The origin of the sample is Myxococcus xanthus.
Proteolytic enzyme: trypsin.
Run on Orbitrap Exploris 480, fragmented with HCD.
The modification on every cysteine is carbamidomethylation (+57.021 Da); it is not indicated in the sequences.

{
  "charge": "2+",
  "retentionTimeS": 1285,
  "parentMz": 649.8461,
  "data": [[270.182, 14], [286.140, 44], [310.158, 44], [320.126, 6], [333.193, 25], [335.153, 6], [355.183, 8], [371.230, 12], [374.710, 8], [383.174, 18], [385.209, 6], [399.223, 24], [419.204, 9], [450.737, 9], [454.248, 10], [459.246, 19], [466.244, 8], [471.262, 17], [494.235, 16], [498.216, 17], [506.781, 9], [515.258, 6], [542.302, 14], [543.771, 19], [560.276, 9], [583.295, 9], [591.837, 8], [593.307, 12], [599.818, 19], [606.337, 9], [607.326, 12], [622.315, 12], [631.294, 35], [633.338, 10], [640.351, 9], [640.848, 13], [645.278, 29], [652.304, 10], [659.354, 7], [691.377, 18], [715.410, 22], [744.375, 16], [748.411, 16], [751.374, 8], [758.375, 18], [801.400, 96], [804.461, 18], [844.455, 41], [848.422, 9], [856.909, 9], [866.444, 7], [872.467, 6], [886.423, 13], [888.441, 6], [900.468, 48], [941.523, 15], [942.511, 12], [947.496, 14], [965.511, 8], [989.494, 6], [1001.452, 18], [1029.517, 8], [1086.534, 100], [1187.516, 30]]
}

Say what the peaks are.
459.246 is y3 | 631.294 is y5 | 744.375 is y6 | 801.400 is y7 | 900.468 is y8 | 450.737 is y8 2+ | 1029.517 is y9 | 515.258 is y9 2+ | 1086.534 is y10 | 543.771 is y10 2+ | 593.307 is y11 2+ | 270.182 is b3 | 399.223 is b4 | 371.230 is a4 | 286.140 is VGE internal | 320.126 is GDF internal | 385.209 is VGEV internal

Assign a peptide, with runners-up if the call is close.
1. LVGEVGLGDFHR, almost certain
Probably co-isolated: IGEDQLFYCR, charge 2, m/z 650.80; its peaks: 498.216 is y3 | 645.278 is y4 | 886.423 is y6 | 1001.452 is y7 | 1187.516 is y9